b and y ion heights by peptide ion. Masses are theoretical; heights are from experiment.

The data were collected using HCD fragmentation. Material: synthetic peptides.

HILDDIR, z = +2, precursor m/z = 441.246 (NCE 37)
```
[175.1190, 23] y1+
[251.1503, 18] b2+
[288.2030, 100] y2+
[364.2343, 1] b3+
[403.2299, 9] y3+
[479.2613, 1] b4+
[518.2569, 2] y4+
[594.2882, 2] b5+
[631.3409, 15] y5+
[744.4250, 9] y6+
```

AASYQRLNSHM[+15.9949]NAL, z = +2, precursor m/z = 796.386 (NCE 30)
```
[464.2173, 20] y4+
[564.7809, 40] b10++
[601.2762, 13] y5+
[638.2986, 49] b11++
[677.3365, 13] b6+
[681.8328, 21] y11++
[688.3083, 11] y6+
[695.3201, 100] b12++
[730.8386, 80] b13++
[790.4206, 13] b7+
[904.4636, 23] b8+
[991.4955, 29] b9+
[1128.5544, 45] b10+
```

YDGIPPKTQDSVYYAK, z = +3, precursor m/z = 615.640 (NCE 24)
```
[147.1128, 1] y1+
[218.1499, 1] y2+
[279.0975, 5] b2+
[336.1190, 14] b3+
[381.2133, 1] y3+
[449.2031, 5] b4+
[544.2766, 1] y4+
[601.8062, 1] y10++
[650.3326, 4] y11++
[698.8590, 100] y12++
[730.3770, 1] y6+
[755.4010, 1] y13++
[783.9117, 9] y14++
[841.4252, 5] y15++
[845.4039, 1] y7+
[849.9041, 1] b15++
[1074.5103, 1] y9+
[1396.7107, 1] y12+
```

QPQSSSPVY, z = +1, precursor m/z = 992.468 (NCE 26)
```
[226.1186, 4] b2+
[281.1496, 5] y2+
[354.1772, 11] b3+
[378.2024, 100] y3+
[441.2092, 6] b4+
[465.2344, 36] y4+
[528.2413, 12] b5+
[615.2733, 44] b6+
[639.2985, 3] y6+
[767.3570, 15] y7+
[811.3945, 20] b8+
[864.4098, 10] y8+
```

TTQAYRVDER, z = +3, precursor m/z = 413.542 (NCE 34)
```
[175.1190, 32] y1+
[203.1026, 9] b2+
[304.1616, 100] y2+
[337.6826, 3] y5++
[361.1850, 3] b6++
[402.1983, 2] b4+
[419.2143, 8] y6++
[454.7329, 36] y7++
[518.2569, 5] y4+
[518.7621, 58] y8++
[532.7540, 17] b9++
[569.2860, 31] y9++
```

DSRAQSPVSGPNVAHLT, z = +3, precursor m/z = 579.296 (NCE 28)
```
[120.0655, 5] y1+
[203.0663, 1] b2+
[233.1496, 4] y2+
[279.6352, 2] b5++
[323.1512, 15] b6++
[359.1674, 2] b3+
[370.2085, 18] y3+
[371.6776, 94] b7++
[376.2085, 74] y7++
[404.7192, 27] y8++
[421.2118, 26] b8++
[441.2456, 25] y4+
[448.2352, 27] y9++
[464.7278, 20] b9++
[493.2385, 6] b10++
[540.3140, 9] y5+
[541.7649, 1] b11++
[546.2958, 17] y11++
[558.2631, 19] b5+
[589.8118, 4] y12++
[645.2951, 86] b6+
[648.3206, 4] b13++
[654.3569, 9] y6+
[689.3597, 7] y14++
[751.4097, 46] y7+
[808.4312, 34] y8+
[808.9106, 1] b16++
[841.4163, 47] b8+
[895.4632, 100] y9+
[928.4483, 19] b9+
[985.4697, 17] b10+
[994.5316, 6] y10+
[1091.5844, 2] y11+
```

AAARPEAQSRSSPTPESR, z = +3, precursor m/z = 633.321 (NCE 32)
```
[143.0815, 4] b2+
[175.1190, 12] y1+
[262.1510, 58] y2+
[343.6770, 3] y6++
[370.2197, 10] b4+
[488.2463, 5] y4+
[519.7756, 8] b10++
[552.2756, 3] y10++
[563.2916, 4] b11++
[589.2940, 3] y5+
[596.3151, 9] b6+
[606.8076, 4] b12++
[651.8235, 18] y12++
[686.3468, 12] y6+
[705.8578, 13] b14++
[764.8712, 46] y14++
[773.3788, 7] y7+
[795.4108, 3] b8+
[818.9055, 100] b16++
[860.4108, 6] y8+
[862.4215, 12] b17++
```

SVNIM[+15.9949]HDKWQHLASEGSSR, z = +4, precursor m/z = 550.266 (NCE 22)
```
[175.1190, 1] y1+
[187.1077, 11] b2+
[301.1506, 1] b3+
[349.1830, 1] y3+
[403.7038, 1] y8++
[406.2045, 4] y4+
[414.2347, 1] b4+
[464.8874, 2] b11+++
[472.2332, 1] y9++
[500.9112, 1] y13+++
[502.5821, 6] b12+++
[526.2612, 7] b13+++
[535.2471, 2] y5+
[536.2625, 2] y10++
[546.5975, 1] y14+++
[555.2719, 1] b14+++
[595.6093, 4] y15+++
[598.2860, 3] b15+++
[617.2932, 1] b16+++
[622.2791, 8] y6+
[628.2980, 1] b10++
[629.3022, 1] y11++
[633.3040, 6] y16+++
[646.3038, 1] b17+++
[671.3183, 100] y17+++
[675.3145, 1] b18+++
[693.3162, 8] y7+
[696.8275, 6] b11++
[704.3411, 2] y18+++
[788.8881, 1] b13++
[806.4003, 1] y8+
[819.3926, 1] y14++
[832.4041, 1] b14++
[892.9103, 1] y15++
[943.4592, 1] y9+
```

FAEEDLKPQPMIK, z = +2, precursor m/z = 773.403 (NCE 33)
```
[147.1128, 26] y1+
[219.1128, 55] b2+
[260.1969, 24] y2+
[348.1554, 23] b3+
[391.2374, 5] y3+
[421.2519, 2] y7++
[477.1980, 5] b4+
[477.7939, 2] y8++
[488.2901, 80] y4+
[535.3074, 5] y9++
[578.2877, 4] b10++
[592.2249, 22] b5+
[599.8287, 9] y10++
[616.3487, 2] y5+
[643.8079, 2] b11++
[664.3500, 15] y11++
[699.8685, 15] y12++
[705.3090, 11] b6+
[713.4014, 100] y6+
[833.4039, 3] b7+
[841.4964, 31] y7+
[930.4567, 3] b8+
[954.5805, 21] y8+
[1058.5153, 13] b9+
[1069.6074, 21] y9+
[1198.6500, 14] y10+
[1286.6085, 9] b11+
[1327.6926, 12] y11+
[1398.7297, 3] y12+
[1399.6926, 6] b12+
```